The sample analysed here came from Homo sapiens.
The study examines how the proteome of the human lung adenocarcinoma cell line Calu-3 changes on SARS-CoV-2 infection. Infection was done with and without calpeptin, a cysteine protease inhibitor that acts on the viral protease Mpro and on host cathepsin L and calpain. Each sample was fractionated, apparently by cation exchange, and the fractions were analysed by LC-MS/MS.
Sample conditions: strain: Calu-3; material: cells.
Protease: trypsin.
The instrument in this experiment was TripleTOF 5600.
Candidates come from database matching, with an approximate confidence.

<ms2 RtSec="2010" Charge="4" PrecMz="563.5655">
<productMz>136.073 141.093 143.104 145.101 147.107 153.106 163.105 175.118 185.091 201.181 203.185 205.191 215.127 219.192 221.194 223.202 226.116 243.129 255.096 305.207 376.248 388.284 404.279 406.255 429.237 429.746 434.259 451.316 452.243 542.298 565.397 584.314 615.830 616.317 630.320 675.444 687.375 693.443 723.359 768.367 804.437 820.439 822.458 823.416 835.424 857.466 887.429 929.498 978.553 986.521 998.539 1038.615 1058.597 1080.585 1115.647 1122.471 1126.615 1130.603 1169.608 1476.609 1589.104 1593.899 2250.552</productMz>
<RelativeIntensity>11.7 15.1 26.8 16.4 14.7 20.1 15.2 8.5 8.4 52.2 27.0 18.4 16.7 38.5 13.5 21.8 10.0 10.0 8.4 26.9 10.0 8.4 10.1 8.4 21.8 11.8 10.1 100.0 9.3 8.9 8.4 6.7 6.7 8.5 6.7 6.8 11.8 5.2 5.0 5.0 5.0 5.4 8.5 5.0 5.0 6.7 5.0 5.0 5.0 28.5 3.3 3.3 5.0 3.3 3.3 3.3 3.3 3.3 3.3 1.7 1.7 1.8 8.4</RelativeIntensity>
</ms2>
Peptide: (itraq8)-RPSPDEPM(ox)TNLELK(itraq8) - 90%
PTMs: an iTRAQ 8-plex tag on the N-terminus, oxidation on M8 and an iTRAQ 8-plex tag on K14 | Calculated monoisotopic mass: 2250.2139 Da | Precursor mass error: +8.4 ppm | Share of listed intensity explained: 24% | Cleavages seen: 6 of 13 | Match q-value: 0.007 | Taxon: Homo sapiens | Precursor neutral mass: 2250.233 Da | Residues the ladder does not order: R1-D5, M8-N10, E12-L13
Peak assignments:
429.237: b5^2
451.316: y1
542.298: b7^2
675.444: y3-H2O
693.443: y3
723.359: b10^2
835.424: b12-H2O^2
857.466: b5
986.521: b6